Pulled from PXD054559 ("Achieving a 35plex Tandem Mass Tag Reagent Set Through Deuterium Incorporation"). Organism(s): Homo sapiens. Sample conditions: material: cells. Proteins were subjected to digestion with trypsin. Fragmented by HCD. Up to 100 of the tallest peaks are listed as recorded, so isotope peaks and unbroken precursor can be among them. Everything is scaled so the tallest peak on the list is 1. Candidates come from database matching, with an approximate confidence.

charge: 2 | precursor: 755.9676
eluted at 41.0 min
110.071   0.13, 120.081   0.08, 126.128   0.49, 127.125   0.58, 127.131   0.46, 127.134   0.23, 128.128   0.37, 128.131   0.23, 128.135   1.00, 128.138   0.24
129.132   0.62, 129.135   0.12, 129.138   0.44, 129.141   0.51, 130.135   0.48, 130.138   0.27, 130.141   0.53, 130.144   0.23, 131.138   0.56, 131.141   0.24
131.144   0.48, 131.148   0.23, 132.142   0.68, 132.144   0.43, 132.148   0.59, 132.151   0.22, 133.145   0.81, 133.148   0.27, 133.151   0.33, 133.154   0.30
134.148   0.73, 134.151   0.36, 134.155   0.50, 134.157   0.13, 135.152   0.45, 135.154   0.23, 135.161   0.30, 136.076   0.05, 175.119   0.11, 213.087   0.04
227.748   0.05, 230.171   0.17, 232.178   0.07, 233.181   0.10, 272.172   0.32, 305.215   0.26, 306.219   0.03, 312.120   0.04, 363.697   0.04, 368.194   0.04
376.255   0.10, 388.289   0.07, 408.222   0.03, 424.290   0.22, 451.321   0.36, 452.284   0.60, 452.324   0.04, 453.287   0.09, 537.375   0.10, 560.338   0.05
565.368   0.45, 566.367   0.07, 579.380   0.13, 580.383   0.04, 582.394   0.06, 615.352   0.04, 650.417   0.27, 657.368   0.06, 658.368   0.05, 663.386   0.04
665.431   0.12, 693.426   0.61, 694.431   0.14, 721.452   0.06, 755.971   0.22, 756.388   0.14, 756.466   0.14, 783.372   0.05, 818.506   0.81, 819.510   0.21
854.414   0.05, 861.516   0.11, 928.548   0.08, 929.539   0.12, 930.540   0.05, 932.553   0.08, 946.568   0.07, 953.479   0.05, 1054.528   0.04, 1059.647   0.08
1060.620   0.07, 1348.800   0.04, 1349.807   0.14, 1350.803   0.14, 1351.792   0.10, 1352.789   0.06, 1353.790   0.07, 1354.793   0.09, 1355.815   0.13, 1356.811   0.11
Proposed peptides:
1) [+304.2071]-FIQPAAQK[+304.2071], 99%
Modified residues: a TMTpro tag on the N-terminus and a TMTpro tag on K8
Chemical formula: C58[13C]14H117N13[15N]4O17
Monoisotopic mass: 1509.9164 Da
Mass error: +2.8 ppm
Matched intensity: 87%
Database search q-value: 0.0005
From protein: SWI/SNF-related matrix-associated actin-dependent regulator of chromatin subfamily A member 5 (SMARCA5, O60264)
Location: 105-112
Protein's organism: Homo sapiens
Observed mass: 1509.921 Da
Specificity: one end was not made by the enzyme
Order not shown by the fragments: none
Fragment ions: 451.321 -> y1 | 579.380 -> y2 | 650.417 -> y3 | 721.452 -> y4 | 818.506 -> y5 | 946.568 -> y6 | 1059.647 -> y7 | 452.284 -> b1 | 565.368 -> b2 | 693.426 -> b3 | 861.516 -> b5 | 932.553 -> b6 | 1060.620 -> b7 | 929.539 -> y6-17 | 424.290 -> a1 | 537.375 -> a2 | 665.431 -> a3 | 755.971 -> prec^2 | 368.194 -> QPAA internal | 120.081 -> Imm-F | 305.215 -> whole tag | 126.128 -> reporter ion | 127.125 -> reporter ion | 127.131 -> reporter ion | 127.134 -> reporter ion | 128.128 -> reporter ion | 128.131 -> reporter ion | 128.135 -> reporter ion | 128.138 -> reporter ion | 129.132 -> reporter ion | 129.135 -> reporter ion | 129.138 -> reporter ion | 129.141 -> reporter ion | 130.135 -> reporter ion | 130.138 -> reporter ion | 130.141 -> reporter ion | 130.144 -> reporter ion | 131.138 -> reporter ion | 131.141 -> reporter ion | 131.144 -> reporter ion | 131.148 -> reporter ion | 132.142 -> reporter ion | 132.144 -> reporter ion | 132.148 -> reporter ion | 132.151 -> reporter ion | 133.145 -> reporter ion | 133.148 -> reporter ion | 133.151 -> reporter ion | 133.154 -> reporter ion | 134.148 -> reporter ion | 134.151 -> reporter ion | 134.155 -> reporter ion | 134.157 -> reporter ion | 135.152 -> reporter ion | 135.154 -> reporter ion | 135.161 -> reporter ion | 306.219 -> whole tag 13C | 452.324 -> y1 13C | 453.287 -> b1 13C | 566.367 -> b2 13C | 580.383 -> y2 13C | 694.431 -> b3 13C | 819.510 -> y5 13C | 930.540 -> y6-17 13C